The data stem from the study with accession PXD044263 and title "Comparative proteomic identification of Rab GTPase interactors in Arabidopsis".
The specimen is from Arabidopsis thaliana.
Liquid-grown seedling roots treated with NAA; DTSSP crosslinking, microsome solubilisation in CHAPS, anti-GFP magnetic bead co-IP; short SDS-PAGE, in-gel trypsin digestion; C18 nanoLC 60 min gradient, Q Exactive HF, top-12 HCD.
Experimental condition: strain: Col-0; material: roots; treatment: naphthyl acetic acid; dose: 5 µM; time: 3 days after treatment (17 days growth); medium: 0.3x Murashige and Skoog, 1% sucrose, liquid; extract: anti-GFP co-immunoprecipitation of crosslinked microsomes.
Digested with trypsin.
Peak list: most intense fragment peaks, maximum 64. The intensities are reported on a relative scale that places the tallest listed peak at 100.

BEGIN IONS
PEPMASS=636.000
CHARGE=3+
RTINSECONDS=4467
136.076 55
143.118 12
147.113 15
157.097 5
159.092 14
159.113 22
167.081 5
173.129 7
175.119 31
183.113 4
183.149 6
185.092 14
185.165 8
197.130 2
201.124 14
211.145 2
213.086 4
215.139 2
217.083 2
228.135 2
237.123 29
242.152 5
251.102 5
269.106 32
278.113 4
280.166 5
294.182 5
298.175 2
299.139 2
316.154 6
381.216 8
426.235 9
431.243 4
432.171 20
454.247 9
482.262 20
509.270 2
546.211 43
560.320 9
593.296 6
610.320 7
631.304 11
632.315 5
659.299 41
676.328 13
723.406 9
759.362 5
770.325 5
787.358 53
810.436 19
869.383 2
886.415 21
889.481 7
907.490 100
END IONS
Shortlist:
1) MHYNLQVLPSLQTSFK [99%]
Molecular formula: C87H136N22O24S | Explained intensity: 78% | Bonds covered: 14 of 15 | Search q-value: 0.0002 | Measured neutral mass: 1904.978 Da
Assignments: imm(Y) at 136.08, y1 at 147.11, int(PS-CO) at 157.10, int(PS-H2O) at 167.08, int(SL-CO) at 173.13, int(SL-H2O) at 183.11, int(LP-CO) at 183.15, int(PS) at 185.09, int(SL) at 201.12, int(LP) at 211.15, int(NL) at 228.14, int(LQ) at 242.15, b2 at 269.11, int(YN) at 278.11, int(LPS-H2O) at 280.17, y2 at 294.18, int(LPS) at 298.18, y3 at 381.22, int(PSLQ) at 426.24, b3 at 432.17, y8^2+ at 454.25, y4 at 482.26, b4 at 546.21, y10^2+ at 560.32, y5-NH3 at 593.30, y5 at 610.32, a5 at 631.30, b5 at 659.30, y6 at 723.41, a6 at 759.36, b6-NH3 at 770.33, b6 at 787.36, y7 at 810.44, b7 at 886.42, y8-H2O at 889.48, y8 at 907.49